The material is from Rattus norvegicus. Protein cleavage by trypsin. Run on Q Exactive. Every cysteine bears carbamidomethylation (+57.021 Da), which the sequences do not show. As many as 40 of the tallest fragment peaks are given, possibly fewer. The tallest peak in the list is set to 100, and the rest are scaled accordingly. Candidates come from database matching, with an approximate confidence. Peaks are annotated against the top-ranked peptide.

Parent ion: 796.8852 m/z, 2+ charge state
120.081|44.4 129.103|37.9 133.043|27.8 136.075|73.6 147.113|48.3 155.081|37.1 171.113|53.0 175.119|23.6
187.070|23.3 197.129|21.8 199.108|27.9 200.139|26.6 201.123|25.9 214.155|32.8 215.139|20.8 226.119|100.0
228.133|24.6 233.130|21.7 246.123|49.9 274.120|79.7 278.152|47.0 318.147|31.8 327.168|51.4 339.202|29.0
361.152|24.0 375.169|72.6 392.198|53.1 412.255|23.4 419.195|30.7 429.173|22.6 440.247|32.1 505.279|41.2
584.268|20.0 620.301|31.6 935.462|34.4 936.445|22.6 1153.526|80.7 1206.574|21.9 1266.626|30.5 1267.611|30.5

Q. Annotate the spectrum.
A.
* 147.11 = y1 +K
* 278.15 = y2 +M
* 392.20 = y3 +N
* 505.28 = y4 +L
* 620.30 = y5 +D
* 935.46 = y8 +SDI
* 1153.53 = y10 +SM
* 1266.63 = y11 +I
* 199.11 = b2 +TP
* 327.17 = b3 +Q
* 440.25 = b4 +I
* 129.10 = y1-H2O
* 375.17 = y3-NH3
* 171.11 = a2
* 412.26 = a4
* 339.20 = internal PQI
* 419.20 = internal ISMS

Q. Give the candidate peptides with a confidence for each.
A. TPQISMSDIDLNMK [0.99]

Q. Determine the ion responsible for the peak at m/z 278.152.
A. The identity of the m/z 278.152 peak is y2: the last 2 residues (MK), charge 1+.

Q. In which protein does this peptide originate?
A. AHNAK nucleoprotein (Ahnak, A0ABK0LFP9), residues 4244 to 4257.

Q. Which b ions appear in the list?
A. b2, b3 and b4.